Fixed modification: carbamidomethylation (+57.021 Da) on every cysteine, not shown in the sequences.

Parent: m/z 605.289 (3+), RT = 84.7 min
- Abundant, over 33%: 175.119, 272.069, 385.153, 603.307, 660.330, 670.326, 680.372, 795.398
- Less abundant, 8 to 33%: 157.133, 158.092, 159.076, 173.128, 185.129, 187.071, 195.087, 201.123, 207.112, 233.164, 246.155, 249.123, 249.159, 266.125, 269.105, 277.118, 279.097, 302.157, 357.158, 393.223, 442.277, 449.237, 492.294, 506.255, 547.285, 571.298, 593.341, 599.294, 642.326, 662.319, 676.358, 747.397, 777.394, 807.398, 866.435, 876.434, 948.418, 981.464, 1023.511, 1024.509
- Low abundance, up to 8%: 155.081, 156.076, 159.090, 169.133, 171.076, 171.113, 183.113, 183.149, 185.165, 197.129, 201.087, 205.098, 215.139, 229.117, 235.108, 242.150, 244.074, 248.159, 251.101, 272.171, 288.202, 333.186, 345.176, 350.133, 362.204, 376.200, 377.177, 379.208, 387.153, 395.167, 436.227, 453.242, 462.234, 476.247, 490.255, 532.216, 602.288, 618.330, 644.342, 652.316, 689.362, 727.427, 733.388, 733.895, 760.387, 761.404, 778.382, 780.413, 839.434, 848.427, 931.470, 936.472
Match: GHALGYAYDADSTVFAR (confident, 99%)
Chemical formula: C81H116N22O26 | Monoisotopic mass: 1812.8431 Da | From protein: Lipoprotein, putative (SPO3883, Q5LLN9) | Location: 163-179 | Order not shown by the fragments: G1-H2
Interpreted peaks:
ion	m/z
y1-NH3	158.092
y1	175.119
b2	195.087
ALG internal	242.150
y2	246.155
b3	266.125
AYD internal	350.133
y3-NH3	376.200
b4	379.208
y3	393.223
b5	436.227
y4	492.294
a6	571.298
y5	593.341
b6	599.294
b7-H2O	652.316
b7	670.326
y6	680.372
y7-H2O	777.394
y7	795.398
y8-H2O	848.427
y8	866.435
b9	948.418
y9	981.464

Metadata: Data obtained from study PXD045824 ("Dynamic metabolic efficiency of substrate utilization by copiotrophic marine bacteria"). Organisms in this study: Alteromonas macleodii and Ruegeria pomeroyi DSS-3. Recorded for this sample: strain: DSS-3; material: cells; medium: acetate. Proteolysis: trypsin. Instrument: Orbitrap Fusion.